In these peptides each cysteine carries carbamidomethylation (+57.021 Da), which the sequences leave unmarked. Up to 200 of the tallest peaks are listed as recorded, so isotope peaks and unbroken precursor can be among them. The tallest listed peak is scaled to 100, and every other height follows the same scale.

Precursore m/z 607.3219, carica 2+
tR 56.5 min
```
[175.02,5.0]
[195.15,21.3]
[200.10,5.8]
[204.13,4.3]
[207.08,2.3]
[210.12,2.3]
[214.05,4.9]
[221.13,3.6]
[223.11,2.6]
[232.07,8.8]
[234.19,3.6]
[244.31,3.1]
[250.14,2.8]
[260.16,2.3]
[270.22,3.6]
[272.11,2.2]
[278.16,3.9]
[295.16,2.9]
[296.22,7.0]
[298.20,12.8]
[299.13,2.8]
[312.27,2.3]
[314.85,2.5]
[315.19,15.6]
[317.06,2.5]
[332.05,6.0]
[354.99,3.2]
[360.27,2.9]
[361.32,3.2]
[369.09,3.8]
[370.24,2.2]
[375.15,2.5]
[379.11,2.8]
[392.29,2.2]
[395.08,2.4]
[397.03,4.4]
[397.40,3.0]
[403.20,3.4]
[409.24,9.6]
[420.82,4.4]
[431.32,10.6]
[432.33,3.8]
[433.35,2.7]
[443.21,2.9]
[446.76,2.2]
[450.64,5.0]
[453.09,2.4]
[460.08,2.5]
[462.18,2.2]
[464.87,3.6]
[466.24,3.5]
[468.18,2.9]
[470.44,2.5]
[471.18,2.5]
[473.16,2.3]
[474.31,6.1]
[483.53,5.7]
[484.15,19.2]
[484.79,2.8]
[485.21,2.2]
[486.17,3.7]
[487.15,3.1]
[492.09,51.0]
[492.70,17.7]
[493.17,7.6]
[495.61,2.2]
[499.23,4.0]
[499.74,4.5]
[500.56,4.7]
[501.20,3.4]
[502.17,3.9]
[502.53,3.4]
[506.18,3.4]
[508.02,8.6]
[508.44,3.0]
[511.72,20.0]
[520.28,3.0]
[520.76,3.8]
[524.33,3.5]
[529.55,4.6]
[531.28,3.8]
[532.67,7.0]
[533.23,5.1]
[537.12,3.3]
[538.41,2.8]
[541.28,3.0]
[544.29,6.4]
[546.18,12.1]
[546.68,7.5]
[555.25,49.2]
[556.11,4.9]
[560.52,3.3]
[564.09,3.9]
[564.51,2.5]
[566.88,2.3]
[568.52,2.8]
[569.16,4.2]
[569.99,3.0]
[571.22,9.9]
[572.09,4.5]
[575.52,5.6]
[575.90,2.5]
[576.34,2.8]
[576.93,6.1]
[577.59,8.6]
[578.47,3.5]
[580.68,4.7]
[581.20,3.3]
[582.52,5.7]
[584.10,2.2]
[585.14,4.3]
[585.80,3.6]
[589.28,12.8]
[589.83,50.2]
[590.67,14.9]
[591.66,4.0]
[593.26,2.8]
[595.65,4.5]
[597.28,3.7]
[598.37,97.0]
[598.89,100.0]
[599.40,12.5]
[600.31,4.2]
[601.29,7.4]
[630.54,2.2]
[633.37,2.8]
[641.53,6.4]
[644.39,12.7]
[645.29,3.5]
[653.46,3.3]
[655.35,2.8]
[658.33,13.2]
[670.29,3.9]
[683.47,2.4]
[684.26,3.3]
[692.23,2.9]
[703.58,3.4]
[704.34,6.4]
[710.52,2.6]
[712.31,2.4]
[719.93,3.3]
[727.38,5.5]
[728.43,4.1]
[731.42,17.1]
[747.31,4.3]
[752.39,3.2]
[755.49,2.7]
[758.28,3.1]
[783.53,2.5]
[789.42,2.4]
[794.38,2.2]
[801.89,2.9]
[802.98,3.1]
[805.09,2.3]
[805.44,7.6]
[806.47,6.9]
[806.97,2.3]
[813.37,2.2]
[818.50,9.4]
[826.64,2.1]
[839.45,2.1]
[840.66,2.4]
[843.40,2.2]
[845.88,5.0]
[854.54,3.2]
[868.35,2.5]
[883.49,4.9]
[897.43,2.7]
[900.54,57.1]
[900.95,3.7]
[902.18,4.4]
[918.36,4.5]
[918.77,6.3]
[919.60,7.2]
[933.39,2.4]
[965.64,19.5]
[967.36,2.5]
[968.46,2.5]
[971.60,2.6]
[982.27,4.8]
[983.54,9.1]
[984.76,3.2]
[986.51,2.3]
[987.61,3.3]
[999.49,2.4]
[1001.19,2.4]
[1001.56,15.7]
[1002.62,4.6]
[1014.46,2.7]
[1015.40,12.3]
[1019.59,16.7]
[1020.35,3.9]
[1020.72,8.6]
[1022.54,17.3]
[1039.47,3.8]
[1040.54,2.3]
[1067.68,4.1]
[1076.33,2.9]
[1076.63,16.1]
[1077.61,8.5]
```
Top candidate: HGTLFNIAQGR - 99%
Calculated monoisotopic mass: 1212.6364 Da | Intensity explained: 23% | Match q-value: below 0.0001 | Taxon: Prymnesium parvum | Measured neutral mass: 1212.629 Da | Stretches of unproven order: N6-I7, G10-R11
Annotated peaks: 598.37 [p-H2O^2], 492.09 [b9^2], 195.15 [b2], 965.64 [b9-NH3], 1022.54 [b10-NH3], 1019.59 [y9], 1076.63 [y10], 1001.56 [y9-H2O], 658.33 [y6], 431.32 [y4], 409.24 [b4], 232.07 [y2], 1077.61 [y10 iso1], 296.22 [b3], 432.33 [y4 iso1], 854.54 [b8], 360.27 [y3], 783.53 [b7]

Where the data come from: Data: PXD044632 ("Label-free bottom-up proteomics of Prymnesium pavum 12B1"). This one is from Prymnesium parvum. Sample details: strain: 12B1; material: lyophilized cell pellet; extract: tryptic peptides (urea/SDS lysate). Cleavage enzyme: trypsin. Acquisition: CID on Orbitrap Fusion. Expect fragment mass errors of up to 0.5 m/z.